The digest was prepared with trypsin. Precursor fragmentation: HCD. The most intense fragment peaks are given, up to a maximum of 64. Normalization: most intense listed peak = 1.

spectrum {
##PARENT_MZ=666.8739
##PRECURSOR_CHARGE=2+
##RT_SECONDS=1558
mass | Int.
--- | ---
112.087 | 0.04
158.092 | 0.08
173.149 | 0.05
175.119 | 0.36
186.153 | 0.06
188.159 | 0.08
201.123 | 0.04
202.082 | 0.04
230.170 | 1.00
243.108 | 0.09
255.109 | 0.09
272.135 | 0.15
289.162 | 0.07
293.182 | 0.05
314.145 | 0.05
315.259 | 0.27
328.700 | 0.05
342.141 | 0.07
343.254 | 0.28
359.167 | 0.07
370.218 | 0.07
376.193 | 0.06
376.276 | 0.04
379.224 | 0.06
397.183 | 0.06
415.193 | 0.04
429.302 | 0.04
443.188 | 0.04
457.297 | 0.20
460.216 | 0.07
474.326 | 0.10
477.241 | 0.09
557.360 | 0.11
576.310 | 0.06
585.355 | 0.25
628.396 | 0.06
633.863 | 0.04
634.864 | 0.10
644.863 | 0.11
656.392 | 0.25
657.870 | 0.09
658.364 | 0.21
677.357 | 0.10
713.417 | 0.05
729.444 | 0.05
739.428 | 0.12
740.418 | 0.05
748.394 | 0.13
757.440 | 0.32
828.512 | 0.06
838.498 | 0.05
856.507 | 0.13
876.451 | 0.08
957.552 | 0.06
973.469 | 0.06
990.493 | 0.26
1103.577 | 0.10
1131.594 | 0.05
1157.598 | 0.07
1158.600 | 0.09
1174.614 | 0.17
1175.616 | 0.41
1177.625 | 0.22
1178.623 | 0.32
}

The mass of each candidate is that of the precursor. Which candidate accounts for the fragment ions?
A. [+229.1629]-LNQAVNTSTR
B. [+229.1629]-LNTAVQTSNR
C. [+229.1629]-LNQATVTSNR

C, [+229.1629]-LNQATVTSNR. Per candidate, the matched b and y ions number 9 for A, 10 for B and 16 for C.

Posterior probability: 99%
Assignments: 175.119 y1 | 289.162 y2 | 376.193 y3 | 477.241 y4 | 576.310 y5 | 677.357 y6 | 748.394 y7 | 876.451 y8 | 990.493 y9 | 343.254 b1 | 457.297 b2 | 585.355 b3 | 656.392 b4 | 757.440 b5 | 856.507 b6 | 957.552 b7 | 158.092 y1-NH3 | 272.135 y2-NH3 | 359.167 y3-NH3 | 460.216 y4-NH3 | 973.469 y9-NH3 | 739.428 b5-H2O | 740.418 b5-NH3 | 838.498 b6-H2O | 315.259 a1 | 429.302 a2 | 557.360 a3 | 628.396 a4 | 729.444 a5 | 828.512 a6 | 657.870 precursor-H2O^2 | 658.364 precursor-NH3^2 | 201.123 int(TV) | 202.082 int(SN) | 243.108 int(NQ) | 314.145 int(NQA) | 415.193 int(NQAT) | 112.087 imm(R-NH3) | 230.170 intact tag